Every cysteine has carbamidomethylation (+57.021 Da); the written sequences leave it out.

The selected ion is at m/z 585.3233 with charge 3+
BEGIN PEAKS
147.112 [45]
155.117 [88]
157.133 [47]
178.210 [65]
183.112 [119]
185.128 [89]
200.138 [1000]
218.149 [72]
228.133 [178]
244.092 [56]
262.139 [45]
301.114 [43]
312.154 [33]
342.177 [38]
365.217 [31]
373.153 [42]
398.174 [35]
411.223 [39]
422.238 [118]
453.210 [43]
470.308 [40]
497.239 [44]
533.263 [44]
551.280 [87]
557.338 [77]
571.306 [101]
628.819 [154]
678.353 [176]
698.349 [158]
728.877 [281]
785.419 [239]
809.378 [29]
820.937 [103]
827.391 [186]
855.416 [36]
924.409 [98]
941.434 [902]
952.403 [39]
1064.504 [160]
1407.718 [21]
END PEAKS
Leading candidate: LALTVDSLAERANPQR (90%)
Elemental formula: C74H128N24O25 | Bonds covered: 6 of 15 | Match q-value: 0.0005
Peak annotations: a2 = 157.133, b2 = 185.128, y10 2+ = 571.306, y11 2+ = 628.819, y12 2+ = 678.353, y13 2+ = 728.877, y14 2+ = 785.419, y15 2+ = 820.937
Looks chimeric with: NINEFEGFAK (2+), giving y1 = 147.112, y2 = 218.149, b2 = 228.133, b3 = 342.177, y3 = 365.217, y4 = 422.238, y5 = 551.280, y6 = 698.349, y7 = 827.391, y8 = 941.434

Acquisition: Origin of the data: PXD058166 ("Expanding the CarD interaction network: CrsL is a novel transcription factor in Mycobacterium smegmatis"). Biological source: Mycolicibacterium smegmatis. Conditions of this sample: material: cells; genotype: CarD-FLAG; treatment: anhydrotetracycline induction; dose: 1 ng/mL anhydrotetracycline; time: stationary phase (24 h); medium: Middlebrook 7H9 with 0.2% glycerol and 0.05% Tween 80; extract: anti-FLAG immunoprecipitation eluate. Peptides were generated by digestion with trypsin. Fragmentation by HCD; spectra measured on Orbitrap Fusion Lumos.